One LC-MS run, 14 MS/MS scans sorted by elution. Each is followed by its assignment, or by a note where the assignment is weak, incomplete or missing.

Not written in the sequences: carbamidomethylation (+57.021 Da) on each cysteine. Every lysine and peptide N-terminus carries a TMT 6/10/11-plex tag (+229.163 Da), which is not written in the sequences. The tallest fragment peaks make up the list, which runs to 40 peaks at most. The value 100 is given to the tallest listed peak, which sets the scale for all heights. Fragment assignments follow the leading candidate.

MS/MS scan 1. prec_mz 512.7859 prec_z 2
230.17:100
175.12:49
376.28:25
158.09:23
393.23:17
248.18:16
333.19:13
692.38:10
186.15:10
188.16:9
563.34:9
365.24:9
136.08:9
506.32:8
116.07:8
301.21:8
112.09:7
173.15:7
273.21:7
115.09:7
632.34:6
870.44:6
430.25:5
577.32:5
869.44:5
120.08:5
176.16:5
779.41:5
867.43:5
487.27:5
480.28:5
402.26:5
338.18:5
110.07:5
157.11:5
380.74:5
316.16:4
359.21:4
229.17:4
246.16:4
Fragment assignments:
175.12 y1
246.16 y2
333.19 y3
632.34 y6
393.23 b1
506.32 b2
563.34 b3
692.38 b4
779.41 b5
157.11 y1-H2O
158.09 y1-NH3
316.16 y3-NH3
365.24 a1
112.09 R-NH3 immonium
136.08 Y immonium
230.17 whole tag
Assignment: YIGESAR
How sure: strong
Precursor mass error: +2.0 ppm
Residues the ladder does not order: none

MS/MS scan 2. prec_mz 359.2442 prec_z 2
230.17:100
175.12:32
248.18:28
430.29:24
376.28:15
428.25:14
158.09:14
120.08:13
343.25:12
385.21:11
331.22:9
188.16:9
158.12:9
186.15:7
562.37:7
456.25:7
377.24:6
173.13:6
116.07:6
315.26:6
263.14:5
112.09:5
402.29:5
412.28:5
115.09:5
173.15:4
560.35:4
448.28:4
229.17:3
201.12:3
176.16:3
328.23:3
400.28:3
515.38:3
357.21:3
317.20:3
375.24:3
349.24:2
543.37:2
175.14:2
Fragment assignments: nothing assigned
Assignment: no peptide assigned

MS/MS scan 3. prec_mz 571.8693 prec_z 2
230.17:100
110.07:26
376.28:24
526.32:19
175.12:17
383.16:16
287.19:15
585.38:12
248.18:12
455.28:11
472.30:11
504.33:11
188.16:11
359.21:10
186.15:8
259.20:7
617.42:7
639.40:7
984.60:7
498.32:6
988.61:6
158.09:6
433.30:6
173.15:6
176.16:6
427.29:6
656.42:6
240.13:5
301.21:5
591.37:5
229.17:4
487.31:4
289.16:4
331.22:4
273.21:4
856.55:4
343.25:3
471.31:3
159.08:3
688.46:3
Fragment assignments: nothing assigned
Assignment: unknown

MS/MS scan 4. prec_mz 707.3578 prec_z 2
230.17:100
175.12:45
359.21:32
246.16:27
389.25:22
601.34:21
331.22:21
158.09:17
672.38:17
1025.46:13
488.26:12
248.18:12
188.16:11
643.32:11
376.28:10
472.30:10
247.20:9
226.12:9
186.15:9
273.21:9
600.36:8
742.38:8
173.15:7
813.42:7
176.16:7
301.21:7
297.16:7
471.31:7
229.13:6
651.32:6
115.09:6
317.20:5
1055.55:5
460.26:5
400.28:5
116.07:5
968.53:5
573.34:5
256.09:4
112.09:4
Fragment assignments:
175.12 y1
389.25 y3
359.21 b1
488.26 b2
651.32 b3
1025.46 b7
158.09 y1-NH3
331.22 a1
460.26 a2
112.09 R-NH3 immonium
230.17 whole tag
Assignment: EEYTTGDLTR
How sure: moderate
Probable co-eluting peptide: ELEAPAGAAEAR, 2+, precursor 707.38. Ions: y2 246.16, b2 472.30, b3 601.34, b4 672.38, y8 742.38, y9 813.42, b8 968.53, y11 1055.55

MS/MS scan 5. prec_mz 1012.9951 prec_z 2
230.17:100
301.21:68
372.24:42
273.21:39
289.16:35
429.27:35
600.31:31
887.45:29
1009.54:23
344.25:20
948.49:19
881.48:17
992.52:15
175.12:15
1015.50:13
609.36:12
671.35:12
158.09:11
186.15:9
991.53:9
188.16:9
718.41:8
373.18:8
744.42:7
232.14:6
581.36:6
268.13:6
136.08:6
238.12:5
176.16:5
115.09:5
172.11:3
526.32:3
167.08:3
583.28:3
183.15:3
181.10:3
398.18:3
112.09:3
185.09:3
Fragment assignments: nothing assigned
Assignment: unidentified

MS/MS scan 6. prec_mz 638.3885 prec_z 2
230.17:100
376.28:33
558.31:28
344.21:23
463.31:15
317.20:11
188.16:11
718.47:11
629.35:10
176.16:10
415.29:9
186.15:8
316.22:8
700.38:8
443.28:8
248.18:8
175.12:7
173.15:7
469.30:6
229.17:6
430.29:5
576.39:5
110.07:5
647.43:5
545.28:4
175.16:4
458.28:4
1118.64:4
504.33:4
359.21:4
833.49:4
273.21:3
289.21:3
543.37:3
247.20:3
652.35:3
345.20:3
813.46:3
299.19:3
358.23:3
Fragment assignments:
376.28 y1
463.31 y2
576.39 y3
647.43 y4
629.35 b4
700.38 b5
813.46 b6
230.17 whole tag
Assignment: GIDNALSK
How sure: moderate

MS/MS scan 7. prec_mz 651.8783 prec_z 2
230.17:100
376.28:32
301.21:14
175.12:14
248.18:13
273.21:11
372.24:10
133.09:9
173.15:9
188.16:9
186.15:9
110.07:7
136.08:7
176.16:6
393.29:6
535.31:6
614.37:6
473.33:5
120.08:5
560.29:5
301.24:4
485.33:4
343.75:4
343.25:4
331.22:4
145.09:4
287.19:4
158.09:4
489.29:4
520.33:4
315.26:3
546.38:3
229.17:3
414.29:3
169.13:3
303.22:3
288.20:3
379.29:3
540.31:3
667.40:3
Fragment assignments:
376.28 y1
520.33 y3
667.40 y4
331.22 b1
489.29 b3
303.22 a1
120.08 F immonium
230.17 whole tag
Assignment: TTGFFGSK
How sure: moderate

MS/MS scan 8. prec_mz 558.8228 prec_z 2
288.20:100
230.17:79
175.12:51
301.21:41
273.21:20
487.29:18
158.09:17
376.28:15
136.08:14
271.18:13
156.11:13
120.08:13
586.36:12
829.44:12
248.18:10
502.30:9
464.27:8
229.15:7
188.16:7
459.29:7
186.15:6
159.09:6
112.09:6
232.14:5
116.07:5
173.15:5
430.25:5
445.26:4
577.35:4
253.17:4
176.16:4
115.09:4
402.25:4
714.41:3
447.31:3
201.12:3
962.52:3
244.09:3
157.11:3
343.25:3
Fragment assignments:
175.12 y1
288.20 y2
301.21 b1
487.29 b2
586.36 b3
714.41 b4
829.44 b5
157.11 y1-H2O
158.09 y1-NH3
271.18 y2-NH3
273.21 a1
459.29 a2
244.09 internal-QD
112.09 R-NH3 immonium
159.09 W immonium
230.17 whole tag
Assignment: AWVQDLR
How sure: strong
Precursor mass error: +1.8 ppm
Residues the ladder does not order: none

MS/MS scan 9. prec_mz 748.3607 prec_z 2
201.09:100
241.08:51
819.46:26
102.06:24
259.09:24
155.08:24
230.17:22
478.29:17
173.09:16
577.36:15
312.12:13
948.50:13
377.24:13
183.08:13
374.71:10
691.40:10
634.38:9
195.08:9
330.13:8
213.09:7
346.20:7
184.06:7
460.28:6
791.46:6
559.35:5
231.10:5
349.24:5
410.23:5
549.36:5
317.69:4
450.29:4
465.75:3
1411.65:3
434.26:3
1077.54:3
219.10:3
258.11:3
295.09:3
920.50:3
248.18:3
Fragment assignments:
219.10 y2
377.24 b1
478.29 b2
577.36 b3
634.38 b4
691.40 b5
819.46 b7
948.50 b8
1077.54 b9
201.09 y2-H2O
330.13 y3-H2O
460.28 b2-H2O
559.35 b3-H2O
349.24 a1
450.29 a2
549.36 a3
791.46 a7
920.50 a8
231.10 internal-EE-CO
241.08 internal-EE-H2O
258.11 internal-GAE
259.09 internal-EE
102.06 E immonium
230.17 whole tag
Assignment: FTVGGGAEEAEEA
How sure: very strong
Precursor mass error: +1.8 ppm
Residues the ladder does not order: G6-A7, A10-E11, E12-A13

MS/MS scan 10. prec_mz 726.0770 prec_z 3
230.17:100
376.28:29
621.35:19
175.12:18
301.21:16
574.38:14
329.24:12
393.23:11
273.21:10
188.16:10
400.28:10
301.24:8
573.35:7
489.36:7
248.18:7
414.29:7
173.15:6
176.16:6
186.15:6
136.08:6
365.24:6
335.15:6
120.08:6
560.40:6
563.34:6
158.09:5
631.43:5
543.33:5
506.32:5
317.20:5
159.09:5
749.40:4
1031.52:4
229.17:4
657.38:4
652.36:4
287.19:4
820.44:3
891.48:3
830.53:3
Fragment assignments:
175.12 y1
573.35 y7(2+)
301.21 b1
414.29 b2
543.33 b3
657.38 b4
1031.52 b8
158.09 y1-NH3
273.21 a1
159.09 W immonium
230.17 whole tag
Assignment: AIENSTADNKVTWLR
How sure: strong
Precursor mass error: +1.7 ppm
Residues the ladder does not order: S5-D8, N9-L14

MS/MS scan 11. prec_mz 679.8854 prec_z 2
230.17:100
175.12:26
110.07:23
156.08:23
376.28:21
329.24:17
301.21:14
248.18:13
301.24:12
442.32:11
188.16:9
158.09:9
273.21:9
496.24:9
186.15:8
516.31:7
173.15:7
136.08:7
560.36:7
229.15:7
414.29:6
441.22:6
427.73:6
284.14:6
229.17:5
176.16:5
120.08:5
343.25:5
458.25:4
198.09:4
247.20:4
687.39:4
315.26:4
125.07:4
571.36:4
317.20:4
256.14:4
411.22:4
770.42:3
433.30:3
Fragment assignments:
175.12 y1
458.25 y3
301.21 b1
414.29 b2
687.39 b5
158.09 y1-NH3
441.22 y3-NH3
770.42 b6-H2O
273.21 a1
230.17 whole tag
Assignment: ALEGSTIPWR
How sure: moderate

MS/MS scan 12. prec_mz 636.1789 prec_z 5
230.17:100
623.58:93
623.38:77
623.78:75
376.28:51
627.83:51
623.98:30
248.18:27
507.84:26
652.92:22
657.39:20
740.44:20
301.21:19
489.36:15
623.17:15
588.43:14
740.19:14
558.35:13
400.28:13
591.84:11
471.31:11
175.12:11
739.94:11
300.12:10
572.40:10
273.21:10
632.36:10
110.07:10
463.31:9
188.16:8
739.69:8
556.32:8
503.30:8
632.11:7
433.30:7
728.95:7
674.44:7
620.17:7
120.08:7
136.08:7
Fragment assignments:
376.28 y1
489.36 y2
588.43 y3
652.92 y7(2+)
556.32 y19(5+)
301.21 b1
400.28 b2
471.31 b3
558.35 b4
507.84 b6(2+)
657.39 b9(2+)
273.21 a1
623.38 precursor-CH4SO(5+)
300.12 internal-PSD
120.08 F immonium
230.17 whole tag
623.58 precursor-CH4SO(5+) isotope
623.78 precursor-CH4SO(5+) 2nd isotope
623.98 precursor-CH4SO(5+) 3rd isotope
Assignment: AVASVKPSDLPDSM(ox)PFKDVLK
How sure: strong
Precursor mass error: +7.6 ppm
Residues the ladder does not order: V5-K6, P7-D9, L10-M14, P15-D18

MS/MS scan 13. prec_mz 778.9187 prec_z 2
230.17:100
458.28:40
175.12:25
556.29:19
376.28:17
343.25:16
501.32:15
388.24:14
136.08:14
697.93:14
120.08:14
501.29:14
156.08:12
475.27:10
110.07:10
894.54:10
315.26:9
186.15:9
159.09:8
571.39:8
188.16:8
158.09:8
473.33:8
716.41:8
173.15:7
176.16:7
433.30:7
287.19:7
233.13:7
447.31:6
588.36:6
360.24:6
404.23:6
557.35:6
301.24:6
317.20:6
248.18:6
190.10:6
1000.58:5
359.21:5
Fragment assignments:
175.12 y1
556.29 y4
317.20 b1
404.23 b2
475.27 b3
588.36 b4
716.41 b5
158.09 y1-NH3
120.08 F immonium
136.08 Y immonium
230.17 whole tag
Assignment: SSALQVADAYFR
How sure: strong
Precursor mass error: +2.0 ppm
Residues the ladder does not order: V6-D8, A9-F11

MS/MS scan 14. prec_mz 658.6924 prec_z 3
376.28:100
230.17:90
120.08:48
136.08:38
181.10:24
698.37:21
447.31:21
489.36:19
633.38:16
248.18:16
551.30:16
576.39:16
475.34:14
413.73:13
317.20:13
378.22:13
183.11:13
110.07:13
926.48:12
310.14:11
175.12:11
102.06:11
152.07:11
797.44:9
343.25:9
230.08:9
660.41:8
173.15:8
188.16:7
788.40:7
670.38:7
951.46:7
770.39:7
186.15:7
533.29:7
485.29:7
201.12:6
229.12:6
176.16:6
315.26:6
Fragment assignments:
376.28 y1
489.36 y2
576.39 y3
317.20 b1
551.30 b3
698.37 b4
797.44 b5
926.48 b6
533.29 b3-H2O
670.38 a4
102.06 E immonium
120.08 F immonium
230.17 whole tag
Assignment: SFSFVEVNDGSSLK
How sure: very strong
Precursor mass error: +2.1 ppm
Residues the ladder does not order: F2-S3, V7-S11

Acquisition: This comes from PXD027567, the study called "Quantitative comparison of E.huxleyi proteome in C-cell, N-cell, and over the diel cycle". Derived from Emiliania huxleyi. Peptides were generated by digestion with trypsin. Which instrument and fragmentation? Q Exactive HF and HCD.